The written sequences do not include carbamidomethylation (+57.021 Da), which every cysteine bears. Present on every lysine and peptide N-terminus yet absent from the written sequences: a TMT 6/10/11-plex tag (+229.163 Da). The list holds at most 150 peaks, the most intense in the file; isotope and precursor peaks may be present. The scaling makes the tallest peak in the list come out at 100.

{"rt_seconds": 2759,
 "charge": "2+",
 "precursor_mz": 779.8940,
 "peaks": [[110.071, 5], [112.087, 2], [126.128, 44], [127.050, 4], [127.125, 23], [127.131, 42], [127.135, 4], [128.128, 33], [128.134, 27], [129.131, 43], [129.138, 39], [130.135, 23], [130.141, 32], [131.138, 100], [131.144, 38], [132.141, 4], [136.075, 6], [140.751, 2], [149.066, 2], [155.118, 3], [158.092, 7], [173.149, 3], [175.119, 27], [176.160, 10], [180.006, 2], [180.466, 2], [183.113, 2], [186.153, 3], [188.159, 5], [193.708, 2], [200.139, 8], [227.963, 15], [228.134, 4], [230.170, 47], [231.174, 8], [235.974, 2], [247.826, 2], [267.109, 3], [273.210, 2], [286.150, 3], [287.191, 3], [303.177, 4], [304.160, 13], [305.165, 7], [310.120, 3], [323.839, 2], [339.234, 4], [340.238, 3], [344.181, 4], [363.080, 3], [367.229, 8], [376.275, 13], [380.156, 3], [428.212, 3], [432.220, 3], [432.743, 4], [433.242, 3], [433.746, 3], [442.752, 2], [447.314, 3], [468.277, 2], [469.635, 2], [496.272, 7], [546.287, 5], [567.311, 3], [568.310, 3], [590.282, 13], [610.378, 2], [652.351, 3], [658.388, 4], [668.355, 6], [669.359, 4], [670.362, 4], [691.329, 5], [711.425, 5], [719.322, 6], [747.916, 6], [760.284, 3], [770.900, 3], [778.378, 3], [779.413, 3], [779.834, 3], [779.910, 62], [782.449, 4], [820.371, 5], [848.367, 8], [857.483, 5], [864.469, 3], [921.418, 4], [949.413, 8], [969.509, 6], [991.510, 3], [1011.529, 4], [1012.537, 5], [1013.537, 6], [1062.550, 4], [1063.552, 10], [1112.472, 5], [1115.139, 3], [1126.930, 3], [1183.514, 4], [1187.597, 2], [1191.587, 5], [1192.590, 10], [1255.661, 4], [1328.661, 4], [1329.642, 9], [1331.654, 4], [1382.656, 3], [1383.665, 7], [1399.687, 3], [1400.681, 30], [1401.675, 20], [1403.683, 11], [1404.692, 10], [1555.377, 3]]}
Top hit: GGMDEETYAK (prob. 99%)
Modifications: only the fixed ones
Chemical formula: C61[13C]8H109N13[15N]2O23S
Precursor mass error: -1.0 ppm
Cleavages seen: 7 of 9
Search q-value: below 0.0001
From protein: LD44221p (CG11005, Q8SX57)
Residues whose order the peaks leave open: G2-D4
Annotated peaks:
* 376.28 = y1
* 447.31 = y2
* 610.38 = y3
* 711.43 = y4
* 969.51 = y6
* 287.19 = b1
* 590.28 = b4
* 719.32 = b5
* 848.37 = b6
* 949.41 = b7
* 1112.47 = b8
* 1183.51 = b9
* 691.33 = a5
* 820.37 = a6
* 921.42 = a7
* 136.08 = Y immonium
* 230.17 = whole tag
* 126.13 = reporter ion
* 127.13 = reporter ion
* 127.13 = reporter ion
* 127.14 = reporter ion
* 128.13 = reporter ion
* 128.13 = reporter ion
* 129.13 = reporter ion
* 129.14 = reporter ion
* 130.14 = reporter ion
* 130.14 = reporter ion
* 131.14 = reporter ion
* 131.14 = reporter ion
* 132.14 = reporter ion M+1
* 231.17 = whole tag M+1

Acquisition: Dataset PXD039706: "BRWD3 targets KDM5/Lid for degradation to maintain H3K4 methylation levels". Origin (species): Drosophila melanogaster. Experimental condition: material: embryos; time: 18-24 h after egg laying; extract: anti-HA immunoprecipitation; mixed conditions: BRWD3-HA IP and Oregon-R control IP, 3 replicates each. Proteins were cut into peptides with trypsin. Tandem mass spectra were obtained on Orbitrap Fusion by means of HCD fragmentation.